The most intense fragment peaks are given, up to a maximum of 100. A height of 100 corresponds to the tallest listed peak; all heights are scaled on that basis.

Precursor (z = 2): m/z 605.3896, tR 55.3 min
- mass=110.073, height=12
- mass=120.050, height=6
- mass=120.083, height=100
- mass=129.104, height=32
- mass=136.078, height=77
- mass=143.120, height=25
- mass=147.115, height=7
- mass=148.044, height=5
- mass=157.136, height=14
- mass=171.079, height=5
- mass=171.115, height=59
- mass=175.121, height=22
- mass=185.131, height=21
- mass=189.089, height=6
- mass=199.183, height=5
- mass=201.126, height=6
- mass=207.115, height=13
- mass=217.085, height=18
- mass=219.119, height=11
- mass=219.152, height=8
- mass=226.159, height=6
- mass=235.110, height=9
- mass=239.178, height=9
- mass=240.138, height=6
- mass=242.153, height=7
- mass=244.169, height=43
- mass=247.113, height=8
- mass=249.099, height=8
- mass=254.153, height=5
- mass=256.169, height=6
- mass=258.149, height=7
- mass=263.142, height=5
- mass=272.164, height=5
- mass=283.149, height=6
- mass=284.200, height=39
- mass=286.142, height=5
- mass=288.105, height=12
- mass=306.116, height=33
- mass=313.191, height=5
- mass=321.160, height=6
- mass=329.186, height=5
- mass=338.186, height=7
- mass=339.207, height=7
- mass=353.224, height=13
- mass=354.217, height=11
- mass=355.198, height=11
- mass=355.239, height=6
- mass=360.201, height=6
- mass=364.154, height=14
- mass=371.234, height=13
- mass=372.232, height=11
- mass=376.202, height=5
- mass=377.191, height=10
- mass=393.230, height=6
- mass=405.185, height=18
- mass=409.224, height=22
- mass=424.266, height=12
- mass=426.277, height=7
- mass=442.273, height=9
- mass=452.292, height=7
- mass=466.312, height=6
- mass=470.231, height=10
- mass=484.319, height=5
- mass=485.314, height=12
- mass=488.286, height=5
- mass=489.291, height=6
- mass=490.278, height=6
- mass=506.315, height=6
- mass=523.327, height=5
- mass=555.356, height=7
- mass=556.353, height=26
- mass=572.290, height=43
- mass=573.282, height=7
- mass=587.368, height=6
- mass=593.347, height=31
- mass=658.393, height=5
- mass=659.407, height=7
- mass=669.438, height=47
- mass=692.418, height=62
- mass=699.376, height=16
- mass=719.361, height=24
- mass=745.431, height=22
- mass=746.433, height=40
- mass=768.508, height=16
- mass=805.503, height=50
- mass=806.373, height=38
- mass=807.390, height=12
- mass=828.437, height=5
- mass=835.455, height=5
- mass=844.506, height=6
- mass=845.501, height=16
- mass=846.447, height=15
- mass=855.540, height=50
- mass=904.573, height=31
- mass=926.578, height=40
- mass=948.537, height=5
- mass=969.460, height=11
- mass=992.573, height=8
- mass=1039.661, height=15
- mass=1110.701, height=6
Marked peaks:
  147.115 y1 +K
  244.169 y2 +P
  372.232 y3 +Q
  485.314 y4 +L
  556.353 y5 +A
  669.438 y6 +L
  768.508 y7 +V
  855.540 y8 +S
  926.578 y9 +A
  1039.661 y10 +L
  1110.701 y11 +A
  171.115 b2 +VA
  284.200 b3 +L
  355.239 b4 +A
  442.273 b5 +S
  129.104 y1-18
  226.159 y2-18
  354.217 y3-18
  424.266 b5-18
  523.327 b6-18
  143.120 a2
  240.138 int. ASV-18
  254.153 int. LAS-18
  256.169 int. ALA
  258.149 int. ASV
  272.164 int. LAS
  313.191 int. ALQ
  339.207 int. LQP
  371.234 int. LASV
  426.277 int. LALQ
Ranked matches:
1. VALASVLALQPK, 0.99
Modified residues: none
Formula: C56H100N14O15
Theoretical neutral mass: 1208.7493 Da
Precursor mass error: +12.7 ppm
Explained intensity: 33%
Cleavages seen: 11 of 11
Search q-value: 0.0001
Precursor neutral mass: 1208.765 Da
Another precursor seems to contribute: KTPSLGDFYSFYAYR [z=3] - y1 175.121, y2 338.186, y3 409.224, y4 572.290, b7 699.376, y5 719.361, b8 846.447, y7 969.460

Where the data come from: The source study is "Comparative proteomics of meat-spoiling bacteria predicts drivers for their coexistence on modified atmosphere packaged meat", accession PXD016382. Conditions of this sample: material: bacterial cells; medium: meat simulation medium; time: exponential growth phase. Digestion enzyme: trypsin. Fragment spectra were generated by HCD and measured on Q Exactive HF-X.